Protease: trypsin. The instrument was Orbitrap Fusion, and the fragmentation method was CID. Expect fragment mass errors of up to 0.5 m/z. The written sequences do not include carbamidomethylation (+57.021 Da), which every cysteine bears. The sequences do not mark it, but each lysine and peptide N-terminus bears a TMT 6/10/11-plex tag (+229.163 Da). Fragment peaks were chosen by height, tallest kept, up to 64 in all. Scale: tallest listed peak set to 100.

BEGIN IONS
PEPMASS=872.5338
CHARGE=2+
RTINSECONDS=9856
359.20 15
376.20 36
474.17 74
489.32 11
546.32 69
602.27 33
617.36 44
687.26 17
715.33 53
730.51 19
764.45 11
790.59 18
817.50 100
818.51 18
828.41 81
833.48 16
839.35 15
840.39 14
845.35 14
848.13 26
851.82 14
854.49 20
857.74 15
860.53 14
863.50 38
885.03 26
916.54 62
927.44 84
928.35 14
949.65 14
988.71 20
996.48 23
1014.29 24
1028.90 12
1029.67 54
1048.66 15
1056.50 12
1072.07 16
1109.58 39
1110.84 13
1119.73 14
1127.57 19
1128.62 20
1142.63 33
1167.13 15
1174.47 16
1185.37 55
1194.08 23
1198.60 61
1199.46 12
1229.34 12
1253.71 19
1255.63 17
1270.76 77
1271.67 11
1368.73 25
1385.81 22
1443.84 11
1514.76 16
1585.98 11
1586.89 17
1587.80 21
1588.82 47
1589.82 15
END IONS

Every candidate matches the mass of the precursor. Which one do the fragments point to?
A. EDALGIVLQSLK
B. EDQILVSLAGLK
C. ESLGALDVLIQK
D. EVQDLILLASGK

Option B.

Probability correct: 0.99
Peak annotations: 376.20 [y1], 489.32 [y2], 546.32 [y3], 617.36 [y4], 730.51 [y5], 817.50 [y6], 916.54 [y7], 1029.67 [y8], 1142.63 [y9], 1270.76 [y10], 1385.81 [y11], 359.20 [b1], 474.17 [b2], 602.27 [b3], 715.33 [b4], 828.41 [b5], 927.44 [b6], 1127.57 [b8], 1198.60 [b9], 1255.63 [b10], 1368.73 [b11], 1253.71 [y10-17], 996.48 [b7-18], 1109.58 [b8-18], 687.26 [a4], 863.50 [prec-18^2], 818.51 [y6 iso1], 928.35 [b6 iso1], 1199.46 [b9 iso1], 1271.67 [y10 iso1]